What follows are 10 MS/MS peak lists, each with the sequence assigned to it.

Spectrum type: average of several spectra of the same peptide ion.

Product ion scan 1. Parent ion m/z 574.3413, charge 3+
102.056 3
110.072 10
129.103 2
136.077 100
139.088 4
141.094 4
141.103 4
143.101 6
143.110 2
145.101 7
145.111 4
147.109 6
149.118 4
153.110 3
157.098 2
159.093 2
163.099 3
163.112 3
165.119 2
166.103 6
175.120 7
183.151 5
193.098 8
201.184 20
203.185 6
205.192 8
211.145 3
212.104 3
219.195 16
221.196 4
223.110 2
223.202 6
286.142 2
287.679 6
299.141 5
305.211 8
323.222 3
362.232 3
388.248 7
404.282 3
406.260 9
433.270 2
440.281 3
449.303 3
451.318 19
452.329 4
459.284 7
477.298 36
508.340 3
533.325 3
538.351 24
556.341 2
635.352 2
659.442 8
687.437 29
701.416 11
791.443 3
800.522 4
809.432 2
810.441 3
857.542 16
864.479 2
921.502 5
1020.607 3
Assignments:
  451.32 y1+
  538.35 y2+
  701.42 y3+
  864.48 y4+
  921.50 y5+
  406.26 b1+
  477.30 b2+
  687.44 b4+
  800.52 b5+
  857.54 b6+
  1020.61 b7+
  459.28 b2-H2O+
  556.34 b3-H2O+
  449.30 a2+
  659.44 a4+
  183.15 int PL-CO
  211.15 int PL
  136.08 Imm-Y
  305.21 cleaved tag
  452.33 y1+ iso1
Best match: (itraq8)-TAPLIGYYSK(itraq8) 0.99

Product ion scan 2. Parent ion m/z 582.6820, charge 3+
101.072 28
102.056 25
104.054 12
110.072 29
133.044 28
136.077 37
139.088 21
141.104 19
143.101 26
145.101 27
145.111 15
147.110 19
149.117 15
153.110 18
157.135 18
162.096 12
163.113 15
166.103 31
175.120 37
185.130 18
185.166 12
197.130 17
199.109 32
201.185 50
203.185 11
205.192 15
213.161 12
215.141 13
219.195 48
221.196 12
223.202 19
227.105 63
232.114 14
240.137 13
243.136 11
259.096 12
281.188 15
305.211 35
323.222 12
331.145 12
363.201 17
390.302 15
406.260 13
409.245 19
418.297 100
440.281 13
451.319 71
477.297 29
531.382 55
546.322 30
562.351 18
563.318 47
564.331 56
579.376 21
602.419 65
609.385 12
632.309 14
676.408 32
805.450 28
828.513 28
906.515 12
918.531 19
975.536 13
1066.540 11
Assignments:
  175.12 y1+
  363.20 y3+
  563.32 y5+
  676.41 y6+
  805.45 y7+
  918.53 y8+
  418.30 b1+
  531.38 b2+
  602.42 b3+
  828.51 b5+
  390.30 a1+
  102.06 Imm-E
  305.21 cleaved tag
Best match: (itraq8)-LLAPEIELSLSTR 0.99

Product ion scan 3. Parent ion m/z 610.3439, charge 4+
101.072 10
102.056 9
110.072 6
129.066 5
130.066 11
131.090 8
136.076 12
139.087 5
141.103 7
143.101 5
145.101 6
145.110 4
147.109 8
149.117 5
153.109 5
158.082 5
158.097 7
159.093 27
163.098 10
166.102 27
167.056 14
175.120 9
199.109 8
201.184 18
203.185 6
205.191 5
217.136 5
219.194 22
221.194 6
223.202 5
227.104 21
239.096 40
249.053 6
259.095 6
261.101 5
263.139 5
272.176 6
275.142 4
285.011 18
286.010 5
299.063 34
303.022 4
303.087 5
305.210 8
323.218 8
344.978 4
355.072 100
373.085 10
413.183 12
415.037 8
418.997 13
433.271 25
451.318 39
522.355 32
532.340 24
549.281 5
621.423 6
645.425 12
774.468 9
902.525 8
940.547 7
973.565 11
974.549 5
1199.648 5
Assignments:
  451.32 y1+
  522.36 y2+
  621.42 y3+
  940.55 y6+
  433.27 b1+
  532.34 b2+
  645.43 b3+
  774.47 b4+
  902.53 b5+
  973.57 b6+
  1199.65 b8+
  413.18 int PEW
  101.07 Imm-Q
  102.06 Imm-E
  159.09 Imm-W
  305.21 cleaved tag
Best match: (itraq8)-QVLEQAPEWLN(deam)GFVAK(itraq8) 0.99

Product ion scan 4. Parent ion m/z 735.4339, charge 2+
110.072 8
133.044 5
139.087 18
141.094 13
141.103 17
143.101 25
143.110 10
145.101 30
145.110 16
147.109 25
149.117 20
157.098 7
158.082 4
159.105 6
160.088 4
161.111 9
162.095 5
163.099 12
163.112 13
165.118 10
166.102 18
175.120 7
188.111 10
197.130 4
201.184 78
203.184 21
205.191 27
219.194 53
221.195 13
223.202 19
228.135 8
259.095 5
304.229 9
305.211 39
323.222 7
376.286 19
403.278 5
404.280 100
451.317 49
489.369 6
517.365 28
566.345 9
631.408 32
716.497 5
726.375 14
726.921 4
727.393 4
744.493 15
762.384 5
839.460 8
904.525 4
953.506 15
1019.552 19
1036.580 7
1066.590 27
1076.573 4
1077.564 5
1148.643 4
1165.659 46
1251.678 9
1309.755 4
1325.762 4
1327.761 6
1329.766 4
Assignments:
  451.32 y1+
  566.35 y2+
  726.38 y3+
  839.46 y4+
  953.51 y5+
  1066.59 y6+
  404.28 b1+
  517.37 b2+
  631.41 b3+
  744.49 b4+
  904.53 b5+
  1019.55 b6+
  376.29 a1+
  489.37 a2+
  716.50 a4+
  726.92 parent-NH3++
  133.04 Imm-C(cam)
  305.21 cleaved tag
Best match: (itraq8)-VLNLC(cam)DK(itraq8) 0.99

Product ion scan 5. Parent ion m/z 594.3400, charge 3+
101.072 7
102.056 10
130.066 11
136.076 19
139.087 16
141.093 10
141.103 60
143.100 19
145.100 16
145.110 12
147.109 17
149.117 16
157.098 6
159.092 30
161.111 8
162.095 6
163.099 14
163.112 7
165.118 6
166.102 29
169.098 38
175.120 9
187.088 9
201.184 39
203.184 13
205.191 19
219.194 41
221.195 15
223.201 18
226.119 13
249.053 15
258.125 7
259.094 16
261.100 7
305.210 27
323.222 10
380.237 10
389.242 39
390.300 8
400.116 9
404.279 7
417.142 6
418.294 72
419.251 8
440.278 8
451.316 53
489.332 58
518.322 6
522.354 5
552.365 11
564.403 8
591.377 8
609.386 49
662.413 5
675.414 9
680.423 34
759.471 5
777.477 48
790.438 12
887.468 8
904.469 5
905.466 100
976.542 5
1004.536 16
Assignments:
  451.32 y1+
  552.37 y2+
  609.39 y3+
  680.42 y4+
  777.48 y5+
  389.24 y5++
  418.29 b1+
  489.33 b2+
  675.41 b3+
  790.44 b4+
  905.47 b5+
  1004.54 b6+
  591.38 y3-H2O+
  662.41 y4-H2O+
  759.47 y5-H2O+
  380.24 y5-H2O++
  390.30 a1+
  976.54 a6+
  141.10 int PA-CO
  169.10 int PA
  226.12 int PAG
  258.13 int AW
  417.14 int WDD
  159.09 Imm-W
  305.21 cleaved tag
Best match: (itraq8)-LAWDDVPAGTK(itraq8) 0.99

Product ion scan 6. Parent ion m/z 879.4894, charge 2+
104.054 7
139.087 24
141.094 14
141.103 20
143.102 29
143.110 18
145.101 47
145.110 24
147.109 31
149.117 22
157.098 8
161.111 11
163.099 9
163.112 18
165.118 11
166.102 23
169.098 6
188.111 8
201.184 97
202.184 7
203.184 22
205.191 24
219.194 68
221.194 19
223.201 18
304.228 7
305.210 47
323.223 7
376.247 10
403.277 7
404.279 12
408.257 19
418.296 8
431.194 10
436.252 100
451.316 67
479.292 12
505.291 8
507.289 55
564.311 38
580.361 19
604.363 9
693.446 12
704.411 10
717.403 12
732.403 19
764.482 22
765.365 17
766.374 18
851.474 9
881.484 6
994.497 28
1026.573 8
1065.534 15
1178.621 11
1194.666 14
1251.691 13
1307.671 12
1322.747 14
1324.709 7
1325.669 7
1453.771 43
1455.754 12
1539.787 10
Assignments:
  451.32 y1+
  580.36 y2+
  693.45 y3+
  764.48 y4+
  1026.57 y6+
  1194.67 y8+
  1251.69 y9+
  436.25 b1+
  507.29 b2+
  564.31 b3+
  732.40 b5+
  994.50 b7+
  1065.53 b8+
  1178.62 b9+
  1307.67 b10+
  408.26 a1+
  479.29 a2+
  704.41 a5+
  431.19 int PAFD
  104.05 Imm-M
  305.21 cleaved tag
Best match: (itraq8)-MAGPAFDALEK(itraq8) 0.99

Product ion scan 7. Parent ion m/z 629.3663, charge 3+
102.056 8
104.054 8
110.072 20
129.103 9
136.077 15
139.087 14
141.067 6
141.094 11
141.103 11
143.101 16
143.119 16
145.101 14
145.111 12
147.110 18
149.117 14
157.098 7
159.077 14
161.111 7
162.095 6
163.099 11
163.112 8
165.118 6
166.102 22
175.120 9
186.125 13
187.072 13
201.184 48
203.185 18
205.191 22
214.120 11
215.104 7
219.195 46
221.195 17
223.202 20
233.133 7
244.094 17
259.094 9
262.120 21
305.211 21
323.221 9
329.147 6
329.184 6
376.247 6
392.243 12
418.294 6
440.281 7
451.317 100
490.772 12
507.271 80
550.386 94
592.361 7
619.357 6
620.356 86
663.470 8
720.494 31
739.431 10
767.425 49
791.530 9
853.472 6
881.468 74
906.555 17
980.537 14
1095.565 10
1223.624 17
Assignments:
  451.32 y1+
  550.39 y2+
  663.47 y3+
  720.49 y4+
  791.53 y5+
  906.56 y6+
  392.24 b1+
  507.27 b2+
  620.36 b3+
  767.43 b4+
  881.47 b5+
  980.54 b6+
  1095.57 b7+
  1223.62 b9+
  592.36 a3+
  739.43 a4+
  853.47 a5+
  159.08 int N(deam)A-CO
  186.13 int NV-CO
  187.07 int N(deam)A
  214.12 int NV
  215.10 int VN(deam)
  244.09 int N(deam)AG
  262.12 int FN
  329.15 int NVN(deam)
  305.21 cleaved tag
Best match: (itraq8)-SDLFNVN(deam)AGIVK(itraq8) 0.99

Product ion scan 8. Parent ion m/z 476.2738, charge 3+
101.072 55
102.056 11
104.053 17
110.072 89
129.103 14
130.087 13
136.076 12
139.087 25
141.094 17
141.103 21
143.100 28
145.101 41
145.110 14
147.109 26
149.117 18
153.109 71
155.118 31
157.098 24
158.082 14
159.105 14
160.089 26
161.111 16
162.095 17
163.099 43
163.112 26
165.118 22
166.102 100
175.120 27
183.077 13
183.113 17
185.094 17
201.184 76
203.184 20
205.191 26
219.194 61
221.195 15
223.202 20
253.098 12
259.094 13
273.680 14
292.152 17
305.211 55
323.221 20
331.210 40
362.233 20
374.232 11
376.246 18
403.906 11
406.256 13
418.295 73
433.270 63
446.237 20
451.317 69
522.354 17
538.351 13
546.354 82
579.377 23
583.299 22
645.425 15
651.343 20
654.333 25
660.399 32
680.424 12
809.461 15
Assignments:
  175.12 y1+
  331.21 y3+
  446.24 y4+
  583.30 y5+
  292.15 y5++
  654.33 y6+
  433.27 b1+
  546.35 b2+
  660.40 b3+
  101.07 Imm-Q
  110.07 Imm-H
  305.21 cleaved tag
Best match: (itraq8)-QLNIAHDVGR 0.99

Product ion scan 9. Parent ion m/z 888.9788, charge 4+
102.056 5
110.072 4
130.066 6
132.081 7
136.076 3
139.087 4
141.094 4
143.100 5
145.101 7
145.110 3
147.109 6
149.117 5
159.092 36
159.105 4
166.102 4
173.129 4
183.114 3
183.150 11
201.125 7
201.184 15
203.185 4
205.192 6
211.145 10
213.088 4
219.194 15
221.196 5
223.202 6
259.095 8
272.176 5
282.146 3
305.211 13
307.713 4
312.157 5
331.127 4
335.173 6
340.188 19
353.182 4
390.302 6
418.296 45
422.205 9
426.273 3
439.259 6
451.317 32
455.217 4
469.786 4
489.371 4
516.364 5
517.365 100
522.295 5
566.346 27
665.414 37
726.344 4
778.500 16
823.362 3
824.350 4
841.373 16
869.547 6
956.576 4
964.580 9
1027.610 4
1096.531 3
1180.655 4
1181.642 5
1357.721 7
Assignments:
  451.32 y1+
  566.35 y2+
  665.41 y3+
  778.50 y4+
  964.58 y5+
  1180.66 y7+
  418.30 b1+
  517.37 b2+
  869.55 b6+
  956.58 b7+
  1027.61 b8+
  1357.72 b11+
  390.30 a1+
  489.37 a2+
  173.13 int VT-CO
  183.11 int VT-H2O
  183.15 int PL-CO
  201.13 int VT
  211.15 int PL
  213.09 int DP
  282.15 int PPS
  331.13 int TND
  340.19 int PLE
  353.18 int PPSA
  439.26 int PLEV
  455.22 int DPLE
  102.06 Imm-E
  159.09 Imm-W
  305.21 cleaved tag
  1181.64 y7+ iso1
Best match: (itraq8)-IVPPSASATNDPLEVTVETFSEWIVDK(itraq8) 0.90

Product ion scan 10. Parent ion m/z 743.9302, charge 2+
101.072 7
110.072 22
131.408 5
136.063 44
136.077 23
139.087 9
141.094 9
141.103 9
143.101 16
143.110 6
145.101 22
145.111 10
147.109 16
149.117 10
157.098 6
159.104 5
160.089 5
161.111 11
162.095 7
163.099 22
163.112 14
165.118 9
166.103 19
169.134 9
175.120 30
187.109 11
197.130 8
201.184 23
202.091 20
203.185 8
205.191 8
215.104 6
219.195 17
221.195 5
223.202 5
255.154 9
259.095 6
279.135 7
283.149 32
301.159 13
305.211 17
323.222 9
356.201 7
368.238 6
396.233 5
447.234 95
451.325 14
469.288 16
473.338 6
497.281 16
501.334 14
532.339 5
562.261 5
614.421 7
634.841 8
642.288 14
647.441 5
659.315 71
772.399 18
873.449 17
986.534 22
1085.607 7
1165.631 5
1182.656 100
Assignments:
  175.12 y1+
  447.23 y4+
  562.26 y5+
  659.32 y6+
  772.40 y7+
  873.45 y8+
  986.53 y9+
  1085.61 y10+
  501.33 b2+
  614.42 b3+
  642.29 y6-NH3+
  473.34 a2+
  101.07 Imm-Q
  305.21 cleaved tag
Best match: (itraq8)-PVITLPDGSQR 0.99

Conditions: Biological source: Escherichia coli. Ions fragmented via HCD.